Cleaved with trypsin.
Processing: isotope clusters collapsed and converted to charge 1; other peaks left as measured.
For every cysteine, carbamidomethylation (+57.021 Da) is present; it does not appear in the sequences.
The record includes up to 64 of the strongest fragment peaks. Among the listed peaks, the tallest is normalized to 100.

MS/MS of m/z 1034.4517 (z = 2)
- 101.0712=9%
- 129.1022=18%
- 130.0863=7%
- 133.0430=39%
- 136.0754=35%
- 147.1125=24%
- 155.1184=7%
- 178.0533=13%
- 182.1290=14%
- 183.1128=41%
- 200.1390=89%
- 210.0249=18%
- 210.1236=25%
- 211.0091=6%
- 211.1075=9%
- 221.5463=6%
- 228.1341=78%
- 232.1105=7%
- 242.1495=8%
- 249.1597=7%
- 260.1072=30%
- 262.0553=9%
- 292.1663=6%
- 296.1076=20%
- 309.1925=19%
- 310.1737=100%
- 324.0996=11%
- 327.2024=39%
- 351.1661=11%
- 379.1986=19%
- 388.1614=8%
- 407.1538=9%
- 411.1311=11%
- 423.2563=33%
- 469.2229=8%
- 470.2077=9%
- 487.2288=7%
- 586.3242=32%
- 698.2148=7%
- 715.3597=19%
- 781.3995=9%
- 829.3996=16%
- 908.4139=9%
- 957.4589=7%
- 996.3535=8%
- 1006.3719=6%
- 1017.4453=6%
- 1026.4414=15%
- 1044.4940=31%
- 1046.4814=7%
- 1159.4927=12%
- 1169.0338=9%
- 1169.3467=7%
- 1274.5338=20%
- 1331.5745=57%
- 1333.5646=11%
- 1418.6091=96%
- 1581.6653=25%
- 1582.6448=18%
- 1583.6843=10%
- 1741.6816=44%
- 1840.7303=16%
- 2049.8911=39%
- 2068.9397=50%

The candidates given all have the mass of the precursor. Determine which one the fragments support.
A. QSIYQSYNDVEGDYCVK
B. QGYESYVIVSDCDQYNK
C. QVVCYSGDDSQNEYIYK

C; QVVCYSGDDSQNEYIYK.

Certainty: 99%
Peak assignments:
a(1)+	101.07
y(1)-H2O+	129.10
y(1)-NH3+	130.09
imm(C(cam))	133.04
imm(Y)	136.08
y(1)+	147.11
a(2)+	200.14
b(2)-H2O+	210.12
b(2)-NH3+	211.11
b(2)+	228.13
y(2)-H2O+	292.17
b(3)-H2O+	309.19
y(2)+	310.17
int(CY)	324.10
b(3)+	327.20
int(NEY)	407.15
int(CYS)	411.13
y(3)+	423.26
b(4)-H2O+	469.22
b(4)-NH3+	470.21
b(4)+	487.23
y(4)+	586.32
y(5)+	715.36
y(6)+	829.40
y(7)+	957.46
b(9)-H2O+	1006.37
y(8)+	1044.49
y(10)+	1274.53
y(11)+	1331.57
y(12)+	1418.61
y(13)+	1581.67
y(14)+	1741.68
y(15)+	1840.73